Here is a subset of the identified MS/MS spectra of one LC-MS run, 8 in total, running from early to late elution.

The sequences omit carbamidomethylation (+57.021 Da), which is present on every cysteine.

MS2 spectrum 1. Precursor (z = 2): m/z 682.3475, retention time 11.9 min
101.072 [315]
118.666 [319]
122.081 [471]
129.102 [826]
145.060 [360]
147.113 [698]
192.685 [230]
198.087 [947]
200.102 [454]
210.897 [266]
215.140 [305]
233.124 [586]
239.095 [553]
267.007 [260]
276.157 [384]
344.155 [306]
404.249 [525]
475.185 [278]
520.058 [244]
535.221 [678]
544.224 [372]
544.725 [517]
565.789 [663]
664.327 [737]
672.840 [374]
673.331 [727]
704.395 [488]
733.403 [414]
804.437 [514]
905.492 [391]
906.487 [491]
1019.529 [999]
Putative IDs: {"GSAQNTAETVKEK picked at isotope +1": "99%"}
Modified residues: none; Cleavages seen: 8 of 12; Protein: Uncharacterized protein (AXG93_1478s1070, A0A176VKW0); Location: 102-114; Order not shown by the fragments: G1-S2, A3-Q4, E8-V10
Annotation: 101.072 is Q immonium, 129.102 is y_1-18, 145.060 is b_2, 147.113 is y_1, 198.087 is b_3-18, 200.102 is internal AQ, 276.157 is y_2, 344.155 is b_4, 404.249 is y_3, 565.789 is y_10-17(2+), 672.840 is p-18(2+), 673.331 is p-17(2+), 733.403 is y_6, 804.437 is y_7, 905.492 is y_8, 906.487 is y_8 13C, 1019.529 is y_9

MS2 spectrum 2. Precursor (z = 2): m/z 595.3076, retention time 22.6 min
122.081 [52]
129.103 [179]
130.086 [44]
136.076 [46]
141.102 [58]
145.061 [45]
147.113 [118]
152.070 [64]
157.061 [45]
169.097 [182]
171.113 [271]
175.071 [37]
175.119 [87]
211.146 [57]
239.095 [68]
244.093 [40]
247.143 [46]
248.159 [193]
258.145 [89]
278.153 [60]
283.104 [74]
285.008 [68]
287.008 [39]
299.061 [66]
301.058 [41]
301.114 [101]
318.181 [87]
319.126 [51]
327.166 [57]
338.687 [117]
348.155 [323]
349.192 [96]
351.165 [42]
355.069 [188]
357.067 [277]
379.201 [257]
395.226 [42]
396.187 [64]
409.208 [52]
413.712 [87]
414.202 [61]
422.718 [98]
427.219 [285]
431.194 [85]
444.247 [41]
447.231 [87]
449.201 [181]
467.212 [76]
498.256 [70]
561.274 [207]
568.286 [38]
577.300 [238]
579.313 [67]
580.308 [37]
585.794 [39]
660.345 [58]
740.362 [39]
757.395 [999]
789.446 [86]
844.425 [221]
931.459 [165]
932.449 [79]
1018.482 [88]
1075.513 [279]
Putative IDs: {"IGSSSPVNGNTR picked at isotope +1": "90%"}
Modified residues: none; Cleavages seen: 9 of 11; Protein: Uncharacterized protein (AXG93_593s1040, A0A176WP54); Location: 30-41; Order not shown by the fragments: G9-T11
Annotation: 145.061 is internal GS, 157.061 is internal SS-18, 171.113 is b_2, 175.071 is internal SS, 175.119 is y_1, 258.145 is b_3, 319.126 is internal GSSS, 327.166 is b_4-18, 379.201 is y_7(2+), 413.712 is y_8-18(2+), 414.202 is b_5-18, 422.718 is y_8(2+), 447.231 is y_4, 561.274 is y_5, 585.794 is p-18(2+), 660.345 is y_6, 740.362 is y_7-17, 757.395 is y_7, 844.425 is y_8, 931.459 is y_9, 1018.482 is y_10, 1075.513 is y_11

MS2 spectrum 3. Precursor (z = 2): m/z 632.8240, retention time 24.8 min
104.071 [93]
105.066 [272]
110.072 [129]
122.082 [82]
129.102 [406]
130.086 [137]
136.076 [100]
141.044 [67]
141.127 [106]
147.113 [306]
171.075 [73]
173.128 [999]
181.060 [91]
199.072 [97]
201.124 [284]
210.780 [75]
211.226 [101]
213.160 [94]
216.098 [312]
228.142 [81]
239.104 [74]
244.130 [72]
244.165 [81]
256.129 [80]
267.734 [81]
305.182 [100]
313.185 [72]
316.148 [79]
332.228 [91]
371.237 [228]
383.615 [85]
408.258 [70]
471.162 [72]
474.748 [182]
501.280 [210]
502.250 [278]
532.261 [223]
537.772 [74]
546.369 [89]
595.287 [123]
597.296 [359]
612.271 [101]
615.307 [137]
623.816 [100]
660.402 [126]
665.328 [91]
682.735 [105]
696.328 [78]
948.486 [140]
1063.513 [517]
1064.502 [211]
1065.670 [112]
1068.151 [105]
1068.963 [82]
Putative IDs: {"SIDCQNLTGKK picked at isotope +1": "99%"}
Modified residues: only the fixed ones; Cleavages seen: 5 of 10; Protein: Light-independent protochlorophyllide reductase subunit B (chlB, P26238); Location: 297-307; Order not shown by the fragments: S1-I2, C4-Q5, N6-T8, G9-K10
Annotation: 129.102 is y_1-18, 130.086 is y_1-17, 147.113 is y_1, 173.128 is a_2, 201.124 is b_2, 316.148 is b_3, 332.228 is y_3, 474.748 is y_8(2+), 532.261 is y_9(2+), 660.402 is y_6, 948.486 is y_8, 1063.513 is y_9

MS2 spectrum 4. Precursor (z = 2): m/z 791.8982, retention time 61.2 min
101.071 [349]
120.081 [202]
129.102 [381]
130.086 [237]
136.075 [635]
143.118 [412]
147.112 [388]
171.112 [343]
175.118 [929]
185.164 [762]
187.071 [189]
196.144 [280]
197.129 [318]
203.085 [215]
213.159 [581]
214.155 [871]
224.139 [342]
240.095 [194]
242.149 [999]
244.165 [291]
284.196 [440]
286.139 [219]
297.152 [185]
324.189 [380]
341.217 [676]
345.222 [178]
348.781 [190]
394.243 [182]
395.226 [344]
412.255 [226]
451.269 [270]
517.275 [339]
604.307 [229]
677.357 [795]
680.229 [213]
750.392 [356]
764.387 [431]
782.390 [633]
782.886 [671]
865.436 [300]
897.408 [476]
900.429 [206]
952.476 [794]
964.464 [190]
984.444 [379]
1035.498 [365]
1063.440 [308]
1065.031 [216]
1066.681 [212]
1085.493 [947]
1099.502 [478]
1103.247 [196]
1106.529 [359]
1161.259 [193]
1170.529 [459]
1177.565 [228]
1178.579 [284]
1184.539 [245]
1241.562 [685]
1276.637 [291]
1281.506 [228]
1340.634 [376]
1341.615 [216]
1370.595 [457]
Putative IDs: {"QLVAAM[+15.9949]STSPEYLR picked at isotope +1": "90%"}
Modified residues: oxidation on M6; Cleavages seen: 10 of 13; Order not shown by the fragments: Q1-L2, P10-E11, Y12-L13
Annotation: 101.071 is a_1, 136.075 is Y immonium, 143.118 is internal VA-28, 171.112 is internal VA, 175.118 is y_1, 185.164 is internal LV-28, 213.159 is internal LV, 214.155 is a_2, 224.139 is b_2-18, 242.149 is b_2, 284.196 is internal LVA, 286.139 is internal TSP, 324.189 is b_3-17, 341.217 is b_3, 394.243 is b_4-18, 395.226 is b_4-17, 412.255 is b_4, 451.269 is y_3, 677.357 is y_5, 764.387 is y_6, 782.390 is p-18(2+), 782.886 is p-17(2+), 865.436 is y_7, 952.476 is y_8, 1035.498 is y_9-64, 1099.502 is y_9, 1170.529 is y_10, 1241.562 is y_11, 1276.637 is y_12-64, 1340.634 is y_12

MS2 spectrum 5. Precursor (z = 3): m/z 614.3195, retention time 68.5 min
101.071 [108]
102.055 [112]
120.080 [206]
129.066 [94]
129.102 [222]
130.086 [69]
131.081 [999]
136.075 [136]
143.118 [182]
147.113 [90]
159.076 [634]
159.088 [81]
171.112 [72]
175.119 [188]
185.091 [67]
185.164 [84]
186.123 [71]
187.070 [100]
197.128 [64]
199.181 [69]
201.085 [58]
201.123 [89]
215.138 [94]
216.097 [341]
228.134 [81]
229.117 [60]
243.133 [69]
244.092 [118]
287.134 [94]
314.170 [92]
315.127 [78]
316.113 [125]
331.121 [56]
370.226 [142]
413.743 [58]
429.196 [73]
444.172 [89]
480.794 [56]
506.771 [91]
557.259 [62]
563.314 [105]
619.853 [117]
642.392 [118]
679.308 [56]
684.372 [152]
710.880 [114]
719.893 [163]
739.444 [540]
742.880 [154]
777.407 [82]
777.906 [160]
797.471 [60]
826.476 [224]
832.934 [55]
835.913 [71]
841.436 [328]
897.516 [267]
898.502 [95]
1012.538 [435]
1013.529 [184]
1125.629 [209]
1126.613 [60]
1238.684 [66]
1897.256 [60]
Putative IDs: {"SAGADAELLDASPPLKER picked at isotope +1": "99%"}
Modified residues: none; Cleavages seen: 13 of 17; Protein: RING-type E3 ubiquitin transferase (MARPO_0012s0113, A0A2R6XJB6); Location: 600-617; Order not shown by the fragments: S1-A2, P14-E17
Annotation: 101.071 is internal AG-28, 102.055 is E immonium, 129.066 is internal AG, 131.081 is a_2, 159.076 is b_2, 175.119 is y_1, 185.091 is internal SP, 187.070 is internal AD, 201.085 is internal AE, 201.123 is internal LD-28, 215.138 is internal EL-28, 216.097 is b_3, 229.117 is internal LD, 243.133 is internal EL, 244.092 is internal GAD, 287.134 is b_4, 314.170 is internal AEL, 315.127 is internal AGAD, 316.113 is internal DAE, 370.226 is y_6(2+), 413.743 is y_7(2+), 429.196 is internal DAEL, 506.771 is y_9(2+), 563.314 is y_10(2+), 619.853 is y_11(2+), 642.392 is y_5, 684.372 is y_12(2+), 710.880 is y_13-18(2+), 719.893 is y_13(2+), 739.444 is y_6, 777.407 is y_14(2+), 777.906 is y_14(2+) 13C, 826.476 is y_7, 832.934 is y_16-17(2+), 841.436 is y_16(2+), 897.516 is y_8, 1012.538 is y_9, 1125.629 is y_10

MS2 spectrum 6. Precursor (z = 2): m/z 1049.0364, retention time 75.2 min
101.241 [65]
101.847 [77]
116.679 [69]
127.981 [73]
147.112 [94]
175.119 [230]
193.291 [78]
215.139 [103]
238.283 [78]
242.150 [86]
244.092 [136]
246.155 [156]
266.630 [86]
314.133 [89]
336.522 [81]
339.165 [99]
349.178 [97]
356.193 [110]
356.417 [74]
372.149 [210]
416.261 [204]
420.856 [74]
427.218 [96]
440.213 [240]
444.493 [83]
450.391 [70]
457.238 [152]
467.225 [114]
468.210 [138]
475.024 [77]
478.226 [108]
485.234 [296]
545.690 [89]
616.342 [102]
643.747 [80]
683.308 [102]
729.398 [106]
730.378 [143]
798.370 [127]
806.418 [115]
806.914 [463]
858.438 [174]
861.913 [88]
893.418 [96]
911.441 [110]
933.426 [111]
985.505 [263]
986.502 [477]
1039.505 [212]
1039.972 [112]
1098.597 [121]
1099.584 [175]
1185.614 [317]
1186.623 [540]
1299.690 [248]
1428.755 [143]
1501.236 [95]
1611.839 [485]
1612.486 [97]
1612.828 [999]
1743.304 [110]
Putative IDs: {"IGANEPSELSIQQNAQ[+0.9840]GLAR": "85%", "IGANEPSELSIQQN[+0.9840]AQGLAR": "5%"}
The peaks do not settle the modification site.
Modified residues: deamidation on Q16; Precursor error: +4.0 ppm; Cleavages seen: 14 of 19; Protein: Fructose-bisphosphate aldolase (AXG93_4324s1250, A0A176VZW8); Location: 149-168; Order not shown by the fragments: I1-A3, P6-S7, A15-Q16, G17-L18
Annotation for the first candidate: 175.119 is y_1, 242.150 is b_3, 244.092 is internal NE, 246.155 is y_2, 314.133 is internal EPS, 339.165 is b_4-17, 356.193 is b_4, 372.149 is internal GANE, 416.261 is y_4, 427.218 is internal PSEL, 457.238 is a_5, 467.225 is b_5-18, 468.210 is b_5-17, 485.234 is b_5, 616.342 is y_6, 730.378 is y_7, 798.370 is b_8, 806.914 is y_15(2+), 858.438 is y_8, 911.441 is b_9, 986.502 is y_9, 1099.584 is y_10, 1186.623 is y_11, 1299.690 is y_12, 1428.755 is y_13, 1612.828 is y_15

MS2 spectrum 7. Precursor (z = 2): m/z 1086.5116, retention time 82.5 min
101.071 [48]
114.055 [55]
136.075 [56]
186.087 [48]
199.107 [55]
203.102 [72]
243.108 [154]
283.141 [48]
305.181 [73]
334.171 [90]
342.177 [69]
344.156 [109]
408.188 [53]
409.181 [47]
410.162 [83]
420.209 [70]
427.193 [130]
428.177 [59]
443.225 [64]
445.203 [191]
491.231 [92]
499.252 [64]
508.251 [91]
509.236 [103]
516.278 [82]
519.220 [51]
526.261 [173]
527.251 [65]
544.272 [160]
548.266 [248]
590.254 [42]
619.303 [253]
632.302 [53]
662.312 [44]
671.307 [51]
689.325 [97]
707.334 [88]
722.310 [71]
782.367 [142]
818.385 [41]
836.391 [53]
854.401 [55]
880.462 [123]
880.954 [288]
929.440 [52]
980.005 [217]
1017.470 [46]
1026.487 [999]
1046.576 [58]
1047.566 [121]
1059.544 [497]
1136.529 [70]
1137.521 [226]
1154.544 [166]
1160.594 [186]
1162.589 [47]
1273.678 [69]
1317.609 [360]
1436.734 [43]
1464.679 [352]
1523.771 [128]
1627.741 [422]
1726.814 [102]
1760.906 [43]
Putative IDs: {"TTGGQVYFYQPFYAGADSAK picked at isotope +1": "99%"}
Modified residues: none; Cleavages seen: 13 of 19; Order not shown by the fragments: G3-Q5, G15-A16, S18-K20
Annotation: 101.071 is Q immonium, 136.075 is Y immonium, 186.087 is internal GQ, 203.102 is b_2, 243.108 is internal GGQ, 305.181 is y_3, 342.177 is internal GGQV, 344.156 is internal TGGQ, 408.188 is internal PFY, 420.209 is y_4, 427.193 is b_5-18, 428.177 is b_5-17, 445.203 is b_5, 516.278 is a_6, 526.261 is b_6-18, 527.251 is b_6-17, 544.272 is b_6, 548.266 is y_6, 619.303 is y_7, 689.325 is b_7-18, 707.334 is b_7, 782.367 is y_8, 836.391 is b_8-18, 854.401 is b_8, 929.440 is y_9, 1017.470 is b_9, 1026.487 is y_10, 1136.529 is y_11-18, 1137.521 is y_11-17, 1154.544 is y_11, 1317.609 is y_12, 1464.679 is y_13, 1627.741 is y_14, 1726.814 is y_15

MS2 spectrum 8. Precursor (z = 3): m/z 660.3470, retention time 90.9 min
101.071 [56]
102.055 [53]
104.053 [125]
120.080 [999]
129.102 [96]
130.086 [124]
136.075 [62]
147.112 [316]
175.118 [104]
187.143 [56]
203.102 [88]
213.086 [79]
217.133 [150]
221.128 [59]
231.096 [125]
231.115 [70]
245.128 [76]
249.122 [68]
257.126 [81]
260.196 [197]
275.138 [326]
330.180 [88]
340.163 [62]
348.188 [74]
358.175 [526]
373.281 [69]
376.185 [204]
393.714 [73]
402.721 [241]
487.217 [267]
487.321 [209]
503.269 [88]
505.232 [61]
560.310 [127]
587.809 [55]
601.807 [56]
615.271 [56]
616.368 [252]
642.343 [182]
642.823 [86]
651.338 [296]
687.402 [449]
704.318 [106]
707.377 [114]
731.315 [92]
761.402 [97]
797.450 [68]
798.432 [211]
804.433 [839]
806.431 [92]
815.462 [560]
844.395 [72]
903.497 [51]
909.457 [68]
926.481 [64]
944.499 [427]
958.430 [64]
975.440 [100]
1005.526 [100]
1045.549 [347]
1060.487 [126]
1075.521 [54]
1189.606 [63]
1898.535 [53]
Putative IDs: {"SSADEQLLMVVPFTGQVR picked at isotope +2": "90%"}
Modified residues: none; Cleavages seen: 8 of 17; Protein: PITH domain-containing protein (Mp_5g06260, A0AAF6BFI5); Location: 75-92; Order not shown by the fragments: S1-L7, T14-V17
Annotation: 101.071 is Q immonium, 102.055 is E immonium, 104.053 is M immonium, 120.080 is F immonium, 175.118 is y_1, 330.180 is internal MVV, 393.714 is y_7-18(2+), 402.721 is y_7(2+), 560.310 is y_5, 707.377 is y_6, 731.315 is b_7, 804.433 is y_7, 844.395 is b_8, 903.497 is y_8, 975.440 is b_9

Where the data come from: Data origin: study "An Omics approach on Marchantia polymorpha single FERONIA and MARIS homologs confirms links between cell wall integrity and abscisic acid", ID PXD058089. This sample is of Marchantia polymorpha origin. Sample conditions: run type: fraction series; material: thallus with rhizoids; pooled conditions: Tak-1, Tak-2, Mpfer-1, Mpmri-1; extract: strong cation exchange fractionation; fraction: SCX fraction 6. The proteins underwent trypsin digestion. Mass spectrometer Q Exactive Plus, fragmentation HCD.